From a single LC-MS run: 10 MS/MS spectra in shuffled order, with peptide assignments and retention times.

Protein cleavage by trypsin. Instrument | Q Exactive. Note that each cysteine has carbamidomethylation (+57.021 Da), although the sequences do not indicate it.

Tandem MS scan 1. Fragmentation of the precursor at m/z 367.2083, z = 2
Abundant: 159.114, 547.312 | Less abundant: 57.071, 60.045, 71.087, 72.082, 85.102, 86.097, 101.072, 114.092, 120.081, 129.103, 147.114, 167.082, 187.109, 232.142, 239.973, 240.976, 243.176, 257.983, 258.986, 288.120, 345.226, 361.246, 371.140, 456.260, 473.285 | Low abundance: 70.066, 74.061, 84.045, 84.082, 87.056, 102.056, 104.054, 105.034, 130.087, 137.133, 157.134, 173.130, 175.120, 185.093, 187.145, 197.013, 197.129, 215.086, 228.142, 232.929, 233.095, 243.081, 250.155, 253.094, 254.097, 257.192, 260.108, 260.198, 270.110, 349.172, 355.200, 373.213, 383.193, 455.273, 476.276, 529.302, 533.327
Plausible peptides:
1) SVADTIK, probability 99%
Peak labels: 60.045 is a1, 72.082 is V immonium, 74.061 is T immonium, 84.082 is K-NH3 immonium, 86.097 is L/I immonium, 129.103 is y1-H2O, 130.087 is y1-NH3, 147.114 is y1, 159.114 is a2, 187.109 is b2, 260.198 is y2, 270.110 is internal ADT-H2O, 288.120 is internal ADT, 361.246 is y3, 476.276 is y4, 529.302 is y5-H2O, 547.312 is y5
tR = 30.5 min

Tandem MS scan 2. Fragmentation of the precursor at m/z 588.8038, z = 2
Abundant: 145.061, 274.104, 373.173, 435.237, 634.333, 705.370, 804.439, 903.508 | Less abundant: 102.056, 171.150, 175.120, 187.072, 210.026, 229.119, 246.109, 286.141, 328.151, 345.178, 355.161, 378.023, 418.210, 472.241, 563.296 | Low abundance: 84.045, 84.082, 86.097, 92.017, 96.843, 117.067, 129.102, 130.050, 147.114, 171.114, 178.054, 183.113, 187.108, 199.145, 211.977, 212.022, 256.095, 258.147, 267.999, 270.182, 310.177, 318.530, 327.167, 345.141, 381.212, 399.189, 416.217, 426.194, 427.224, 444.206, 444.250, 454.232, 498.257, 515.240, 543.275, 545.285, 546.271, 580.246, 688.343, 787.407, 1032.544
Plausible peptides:
1) SGEVVAAQPYR, probability 99%
Peak labels: 84.045 is E-H2O immonium, 102.056 is E immonium, 117.067 is a2, 145.061 is b2, 171.114 is internal VA, 171.150 is internal VV-CO, 175.120 is y1, 187.072 is internal GE, 199.145 is internal VV, 229.119 is internal EV, 246.109 is a3, 256.095 is b3-H2O, 270.182 is internal VVA, 274.104 is b3, 286.141 is internal GEV, 345.178 is a4, 355.161 is b4-H2O, 373.173 is b4, 418.210 is y3-NH3, 435.237 is y3, 444.250 is a5, 454.232 is b5-H2O, 472.241 is b5, 543.275 is b6, 545.285 is y10 2+, 546.271 is y4-NH3, 563.296 is y4, 634.333 is y5, 688.343 is y6-NH3, 705.370 is y6, 787.407 is y7-NH3, 804.439 is y7, 903.508 is y8, 1032.544 is y9
tR = 46.1 min

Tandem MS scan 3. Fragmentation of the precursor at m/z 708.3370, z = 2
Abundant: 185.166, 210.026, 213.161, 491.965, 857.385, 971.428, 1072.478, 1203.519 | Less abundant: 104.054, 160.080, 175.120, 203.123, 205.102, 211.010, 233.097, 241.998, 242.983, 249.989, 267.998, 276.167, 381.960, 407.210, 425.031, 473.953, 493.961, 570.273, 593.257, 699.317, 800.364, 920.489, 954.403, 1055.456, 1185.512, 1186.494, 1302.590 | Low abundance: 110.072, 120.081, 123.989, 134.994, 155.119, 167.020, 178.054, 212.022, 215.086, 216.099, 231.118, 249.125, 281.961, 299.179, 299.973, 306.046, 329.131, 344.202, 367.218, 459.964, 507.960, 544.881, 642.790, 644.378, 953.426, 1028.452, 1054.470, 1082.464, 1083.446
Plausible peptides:
1) IVMTNGTEYMTR, probability 99%
Peak labels: 104.054 is M immonium, 175.120 is y1, 185.166 is a2, 203.123 is internal VM-CO, 205.102 is internal MT-CO, 213.161 is b2, 215.086 is internal MT-H2O, 216.099 is internal TN, 231.118 is internal VM, 233.097 is internal MT, 276.167 is y2, 344.202 is b3, 407.210 is y3, 570.273 is y4, 593.257 is y10-H2O 2+, 642.790 is y11-H2O 2+, 699.317 is y5, 800.364 is y6, 857.385 is y7, 953.426 is y8-H2O, 954.403 is y8-NH3, 971.428 is y8, 1054.470 is y9-H2O, 1055.456 is y9-NH3, 1072.478 is y9, 1185.512 is y10-H2O, 1186.494 is y10-NH3, 1203.519 is y10, 1302.590 is y11
tR = 68.1 min

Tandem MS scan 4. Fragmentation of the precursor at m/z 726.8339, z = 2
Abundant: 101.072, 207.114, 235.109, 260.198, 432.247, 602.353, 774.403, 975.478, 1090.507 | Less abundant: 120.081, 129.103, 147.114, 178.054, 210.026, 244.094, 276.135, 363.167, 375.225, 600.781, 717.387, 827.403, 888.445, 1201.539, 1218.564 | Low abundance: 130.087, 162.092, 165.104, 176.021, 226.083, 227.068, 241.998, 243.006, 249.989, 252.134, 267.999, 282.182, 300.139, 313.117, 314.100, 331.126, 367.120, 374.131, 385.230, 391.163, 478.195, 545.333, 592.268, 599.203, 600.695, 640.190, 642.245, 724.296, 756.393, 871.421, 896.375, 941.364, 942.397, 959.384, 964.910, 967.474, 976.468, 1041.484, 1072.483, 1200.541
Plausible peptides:
1) SFQDSNGDGIGDLK, probability 99%
Peak labels: 101.072 is Q immonium, 120.081 is F immonium, 129.103 is y1-H2O, 130.087 is y1-NH3, 147.114 is y1, 207.114 is a2, 235.109 is b2, 244.094 is internal QD, 260.198 is y2, 276.135 is internal FQ, 313.117 is internal QDS-H2O, 331.126 is internal QDS, 363.167 is b3, 374.131 is internal DSNG, 375.225 is y3, 391.163 is internal FQD, 432.247 is y4, 478.195 is b4, 545.333 is y5, 600.781 is y12-H2O 2+, 602.353 is y6, 717.387 is y7, 756.393 is y8-H2O, 774.403 is y8, 871.421 is y9-NH3, 888.445 is y9, 975.478 is y10, 1090.507 is y11, 1201.539 is y12-NH3, 1218.564 is y12
tR = 73.8 min

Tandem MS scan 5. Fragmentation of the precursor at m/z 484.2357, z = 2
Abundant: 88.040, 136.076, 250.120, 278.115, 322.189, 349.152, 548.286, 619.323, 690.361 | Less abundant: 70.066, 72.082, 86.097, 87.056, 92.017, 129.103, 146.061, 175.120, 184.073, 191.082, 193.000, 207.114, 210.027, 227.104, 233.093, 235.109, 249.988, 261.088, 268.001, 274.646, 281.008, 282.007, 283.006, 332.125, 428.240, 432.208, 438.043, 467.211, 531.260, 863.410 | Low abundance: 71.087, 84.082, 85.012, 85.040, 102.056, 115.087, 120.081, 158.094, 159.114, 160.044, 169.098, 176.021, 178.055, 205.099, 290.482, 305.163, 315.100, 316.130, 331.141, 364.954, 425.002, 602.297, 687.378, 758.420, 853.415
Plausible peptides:
1) NYAAPEFR, probability 99%
Peak labels: 70.066 is P immonium, 87.056 is a1, 102.056 is E immonium, 120.081 is F immonium, 136.076 is Y immonium, 158.094 is y1-NH3, 169.098 is internal AP, 175.120 is y1, 207.114 is internal YA-CO, 227.104 is internal PE, 235.109 is internal YA, 250.120 is a2, 261.088 is b2-NH3, 274.646 is y4 2+, 278.115 is b2, 305.163 is y2-NH3, 322.189 is y2, 331.141 is b3-H2O, 332.125 is b3-NH3, 349.152 is b3, 531.260 is y4-NH3, 548.286 is y4, 602.297 is y5-NH3, 619.323 is y5, 690.361 is y6
tR = 56.1 min

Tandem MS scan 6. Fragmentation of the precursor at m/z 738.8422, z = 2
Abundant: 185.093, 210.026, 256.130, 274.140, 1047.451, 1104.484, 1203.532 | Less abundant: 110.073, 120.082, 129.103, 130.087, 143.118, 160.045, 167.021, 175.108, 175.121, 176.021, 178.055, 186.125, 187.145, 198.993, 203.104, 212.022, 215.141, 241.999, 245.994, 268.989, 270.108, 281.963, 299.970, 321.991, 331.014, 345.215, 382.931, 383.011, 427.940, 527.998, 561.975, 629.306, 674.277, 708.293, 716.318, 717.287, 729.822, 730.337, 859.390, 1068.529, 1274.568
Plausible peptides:
1) TTAVGGMETSYGFR, probability 99%
Peak labels: 120.082 is F immonium, 175.108 is a2, 175.121 is y1, 185.093 is b2-H2O, 203.104 is b2, 256.130 is b3-H2O, 274.140 is b3, 629.306 is y5, 730.337 is parent-NH3 2+, 859.390 is y7, 1047.451 is y9, 1104.484 is y10, 1203.532 is y11, 1274.568 is y12
tR = 76.7 min

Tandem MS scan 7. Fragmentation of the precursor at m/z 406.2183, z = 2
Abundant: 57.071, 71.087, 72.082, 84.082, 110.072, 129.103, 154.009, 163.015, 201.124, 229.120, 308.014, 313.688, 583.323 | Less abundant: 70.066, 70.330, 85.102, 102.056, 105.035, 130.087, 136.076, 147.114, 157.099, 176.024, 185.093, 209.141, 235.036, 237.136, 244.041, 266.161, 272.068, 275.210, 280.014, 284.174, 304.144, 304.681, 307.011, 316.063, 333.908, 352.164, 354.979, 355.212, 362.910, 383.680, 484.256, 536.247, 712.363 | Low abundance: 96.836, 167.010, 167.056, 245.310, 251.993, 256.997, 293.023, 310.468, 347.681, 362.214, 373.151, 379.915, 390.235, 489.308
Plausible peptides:
1) VEVEAHK, probability 99%
Peak labels: 72.082 is V immonium, 84.082 is K-NH3 immonium, 102.056 is E immonium, 110.072 is H immonium, 129.103 is y1-H2O, 130.087 is y1-NH3, 147.114 is y1, 201.124 is a2, 229.120 is b2, 266.161 is y2-H2O, 284.174 is y2, 347.681 is y6-H2O 2+, 355.212 is y3, 484.256 is y4, 583.323 is y5, 712.363 is y6
tR = 7.7 min

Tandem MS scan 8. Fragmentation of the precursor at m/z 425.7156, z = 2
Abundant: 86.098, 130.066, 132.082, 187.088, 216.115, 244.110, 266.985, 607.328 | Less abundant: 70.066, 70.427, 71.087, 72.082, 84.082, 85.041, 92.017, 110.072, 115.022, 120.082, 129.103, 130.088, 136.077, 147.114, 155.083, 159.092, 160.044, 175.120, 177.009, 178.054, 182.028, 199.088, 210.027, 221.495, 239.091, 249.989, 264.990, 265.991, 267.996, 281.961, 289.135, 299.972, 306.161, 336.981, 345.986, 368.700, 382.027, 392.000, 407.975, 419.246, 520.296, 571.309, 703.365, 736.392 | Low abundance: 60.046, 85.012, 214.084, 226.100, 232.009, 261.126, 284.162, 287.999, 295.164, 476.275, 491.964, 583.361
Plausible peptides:
1) GWSTIMR, probability 99%
Peak labels: 60.046 is S immonium, 86.098 is L/I immonium, 159.092 is W immonium, 175.120 is y1, 216.115 is a2, 226.100 is b2-H2O, 244.110 is b2, 289.135 is y2-NH3, 295.164 is y5-H2O 2+, 306.161 is y2, 419.246 is y3, 520.296 is y4, 607.328 is y5
tR = 66.5 min

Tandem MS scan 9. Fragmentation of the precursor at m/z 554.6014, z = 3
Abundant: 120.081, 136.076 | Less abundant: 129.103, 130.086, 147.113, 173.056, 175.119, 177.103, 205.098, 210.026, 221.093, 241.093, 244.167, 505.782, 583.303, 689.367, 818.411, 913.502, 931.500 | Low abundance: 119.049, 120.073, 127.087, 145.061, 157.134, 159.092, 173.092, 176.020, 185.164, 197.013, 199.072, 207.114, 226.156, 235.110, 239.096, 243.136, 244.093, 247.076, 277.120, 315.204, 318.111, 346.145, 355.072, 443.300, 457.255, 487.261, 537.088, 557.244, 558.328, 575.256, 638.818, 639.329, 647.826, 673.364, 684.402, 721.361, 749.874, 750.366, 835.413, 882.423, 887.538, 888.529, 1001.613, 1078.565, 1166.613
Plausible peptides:
1) YGFESFIEMDKAPK, probability 99%
Peak labels: 120.081 is F immonium, 129.103 is y1-H2O, 130.086 is y1-NH3, 136.076 is Y immonium, 147.113 is y1, 177.103 is internal GF-CO, 205.098 is internal GF, 207.114 is internal SF-CO, 221.093 is b2, 226.156 is y2-H2O, 235.110 is internal SF, 243.136 is internal IE, 244.167 is y2, 247.076 is internal MD, 277.120 is internal FE, 315.204 is y3, 443.300 is y4, 558.328 is y5, 583.303 is y10 2+, 638.818 is y11-H2O 2+, 647.826 is y11 2+, 689.367 is y6, 721.361 is y12 2+, 749.874 is y13 2+, 818.411 is y7, 931.500 is y8, 1078.565 is y9
tR = 112.0 min

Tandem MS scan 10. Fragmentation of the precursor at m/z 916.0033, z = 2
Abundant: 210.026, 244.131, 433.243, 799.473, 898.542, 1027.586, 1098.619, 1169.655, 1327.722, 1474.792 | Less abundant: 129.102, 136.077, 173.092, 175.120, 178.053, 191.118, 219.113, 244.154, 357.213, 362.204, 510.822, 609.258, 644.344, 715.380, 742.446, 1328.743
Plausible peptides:
1) TAALFSAAAEVGPVIAGASK, probability 99%
Peak labels: 129.102 is y1-H2O, 173.092 is b2, 244.131 is b3, 357.213 is b4, 362.204 is y4, 433.243 is y5, 644.344 is b7-H2O, 715.380 is b8-H2O, 742.446 is y8, 799.473 is y9, 898.542 is y10, 1027.586 is y11, 1098.619 is y12, 1169.655 is y13, 1327.722 is y15, 1474.792 is y16
tR = 112.6 min